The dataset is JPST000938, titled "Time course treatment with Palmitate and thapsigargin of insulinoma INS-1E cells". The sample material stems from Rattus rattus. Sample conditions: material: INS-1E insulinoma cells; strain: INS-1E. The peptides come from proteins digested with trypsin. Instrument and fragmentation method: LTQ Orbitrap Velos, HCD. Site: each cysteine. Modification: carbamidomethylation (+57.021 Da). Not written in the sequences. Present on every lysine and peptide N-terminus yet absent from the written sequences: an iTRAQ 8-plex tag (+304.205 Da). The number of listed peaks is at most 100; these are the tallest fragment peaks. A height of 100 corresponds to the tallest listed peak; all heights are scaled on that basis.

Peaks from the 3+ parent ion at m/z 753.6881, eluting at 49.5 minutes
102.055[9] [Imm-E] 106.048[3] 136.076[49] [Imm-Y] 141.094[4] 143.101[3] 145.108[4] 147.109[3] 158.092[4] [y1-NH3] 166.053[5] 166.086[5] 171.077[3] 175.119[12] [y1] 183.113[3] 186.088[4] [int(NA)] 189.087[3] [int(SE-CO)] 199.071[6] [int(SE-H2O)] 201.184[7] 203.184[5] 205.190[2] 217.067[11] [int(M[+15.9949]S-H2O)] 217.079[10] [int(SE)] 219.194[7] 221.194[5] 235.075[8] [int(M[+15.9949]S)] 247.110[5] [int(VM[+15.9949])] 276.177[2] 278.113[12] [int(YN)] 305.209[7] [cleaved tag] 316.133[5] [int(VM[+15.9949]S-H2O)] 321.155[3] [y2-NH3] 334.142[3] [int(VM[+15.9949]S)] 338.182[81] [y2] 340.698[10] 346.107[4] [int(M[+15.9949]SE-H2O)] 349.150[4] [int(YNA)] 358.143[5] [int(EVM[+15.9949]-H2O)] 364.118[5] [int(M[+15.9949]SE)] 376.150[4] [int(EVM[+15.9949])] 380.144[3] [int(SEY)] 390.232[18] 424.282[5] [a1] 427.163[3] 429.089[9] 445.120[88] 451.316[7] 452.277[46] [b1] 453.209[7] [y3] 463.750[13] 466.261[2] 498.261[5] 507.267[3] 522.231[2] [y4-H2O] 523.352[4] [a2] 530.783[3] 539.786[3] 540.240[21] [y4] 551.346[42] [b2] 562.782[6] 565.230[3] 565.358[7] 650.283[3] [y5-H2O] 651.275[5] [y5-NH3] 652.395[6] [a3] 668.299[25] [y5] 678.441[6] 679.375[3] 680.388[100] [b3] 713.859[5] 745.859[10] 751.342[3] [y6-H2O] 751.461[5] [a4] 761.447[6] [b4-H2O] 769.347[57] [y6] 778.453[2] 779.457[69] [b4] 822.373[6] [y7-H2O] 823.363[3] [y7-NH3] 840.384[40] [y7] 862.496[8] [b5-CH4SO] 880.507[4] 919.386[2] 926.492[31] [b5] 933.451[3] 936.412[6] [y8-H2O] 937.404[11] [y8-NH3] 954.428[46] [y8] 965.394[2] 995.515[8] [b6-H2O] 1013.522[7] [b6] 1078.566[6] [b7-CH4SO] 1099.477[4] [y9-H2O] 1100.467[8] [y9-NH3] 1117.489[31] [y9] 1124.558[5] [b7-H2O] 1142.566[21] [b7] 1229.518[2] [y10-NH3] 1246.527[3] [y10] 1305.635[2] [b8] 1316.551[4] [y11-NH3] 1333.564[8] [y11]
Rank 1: FVEVM[+15.9949]SEYNATQSDYR, 99%
Share of listed intensity explained: 77%
Cleavages seen: 15 of 15
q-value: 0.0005
Protein: Syntaxin-1A (Stx1a, P32851)
Location: 127-142
Neutral mass: 2258.042 Da
Residues the ladder does not order: none